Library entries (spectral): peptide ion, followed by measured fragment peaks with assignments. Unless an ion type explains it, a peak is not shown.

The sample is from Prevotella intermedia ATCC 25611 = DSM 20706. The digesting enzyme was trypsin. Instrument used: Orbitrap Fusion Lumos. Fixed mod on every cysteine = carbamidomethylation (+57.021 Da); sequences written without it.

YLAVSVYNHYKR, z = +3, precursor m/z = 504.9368
110.071 4 imm(H)
136.075 100 imm(Y)
143.118 24 int AV-28
157.133 4 int LA-28
159.113 12 int VS-28
171.113 13 int AV
175.119 17 y1
185.128 6 int LA
187.107 5 int VS
240.134 9 int AVS-18
249.160 71 a2
258.145 10 int AVS
263.139 1 int VY
277.155 23 b2
302.172 4 y4^2
303.214 5 y2
348.192 7 b3
350.680 1 y5-17^2
359.193 2 y5^2
432.212 5 y6-17^2
440.725 15 y6^2
466.277 10 y3
481.746 3 y7-17^2
490.259 11 y7^2
524.771 2 y8-18^2
525.264 5 y8-17^2
533.775 38 y8^2
583.310 15 y9^2
603.336 11 y4
609.821 2 y10-18^2
610.318 4 y10-17^2
618.828 31 y10^2
675.371 4 y11^2
700.351 5 y5-17
717.379 18 y5
863.416 7 y6-17
880.442 41 y6
979.510 11 y7
1049.518 6 y8-17
1066.542 36 y8
1165.607 3 y9
Reliability: near certain, 99%

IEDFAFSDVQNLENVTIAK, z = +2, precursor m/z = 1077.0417
120.080 78 imm(F)
129.102 38 y1-18
147.113 26 y1
215.139 52 a2
218.150 54 y2
219.112 26 int FA
235.107 29 int FS
243.134 48 b2
245.076 44 int ED
263.103 51 int DF
334.140 79 int DFA
343.164 30 int DVQ
358.161 100 b3
374.134 39 int EDF-18
392.145 42 int EDF
432.281 67 y4
463.182 41 int EDFA
645.394 50 y6
774.441 40 y7
887.510 29 y8
1112.602 44 y10-17
1129.628 46 y10
1430.753 28 y13
1577.833 38 y14
Reliability: near certain, 99%

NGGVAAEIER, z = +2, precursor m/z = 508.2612
86.096 30 imm(L/I)
129.102 36 int GV-28
157.097 6 int GV
172.071 47 b2
175.119 22 y1
214.118 5 int GGV
229.093 51 b3
300.167 10 a4
311.136 5 b4-17
328.161 8 b4
417.246 10 y3
546.288 16 y4
617.326 36 y5
688.363 100 y6
787.433 19 y7
844.452 11 y8
901.471 7 y9
Reliability: near certain, 99%